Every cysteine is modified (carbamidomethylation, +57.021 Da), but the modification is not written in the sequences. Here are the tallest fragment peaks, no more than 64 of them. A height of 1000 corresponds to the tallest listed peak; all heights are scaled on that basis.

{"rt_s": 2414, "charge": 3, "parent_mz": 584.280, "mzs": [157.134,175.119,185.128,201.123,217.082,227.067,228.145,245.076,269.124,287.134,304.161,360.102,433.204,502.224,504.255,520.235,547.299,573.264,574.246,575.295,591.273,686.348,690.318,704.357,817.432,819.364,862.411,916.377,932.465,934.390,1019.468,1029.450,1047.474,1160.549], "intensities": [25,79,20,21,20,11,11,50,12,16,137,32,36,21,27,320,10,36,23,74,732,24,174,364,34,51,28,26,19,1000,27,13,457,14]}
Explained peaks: {"y1 +R": 175.119, "y2 +E": 304.161, "y3 +E": 433.204, "y4 +S": 520.235, "y5 +A": 591.273, "y6 +L": 704.357, "y7 +L": 817.432, "y8 +D": 932.465, "b2 +AR": 228.145, "b4 +EF": 504.255, "b5 +A": 575.295, "b6 +D": 690.318, "b7 +E": 819.364, "b8 +D": 934.390, "b9 +L": 1047.474, "b10 +L": 1160.549, "y2-NH3": 287.134, "y4-H2O": 502.224, "y5-H2O": 573.264, "y5-NH3": 574.246, "y6-H2O": 686.348, "b8-H2O": 916.377, "a5": 547.299, "internal LA-CO": 157.134, "internal LA": 185.128, "internal SE": 217.082, "internal DE-H2O": 227.067, "internal DE": 245.076, "internal DED": 360.102}
ID: AREFADEDLLASEER
Confidence in the match: 99%
PTMs: none
Chemical formula: C73H115N21O29
Backbone bonds with an ion: 12 of 14
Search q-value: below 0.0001
Taxon: Sordaria macrospora
Measured neutral mass: 1749.818 Da

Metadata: The sample is from Sordaria macrospora. The sample: strain: R19027 (wild type); genotype: wild type; genome: PRJNA391581; material: mycelium; time: 7 days; medium: BMM liquid medium; method: trypsin digestion, pH 8. Protease for the digest: trypsin.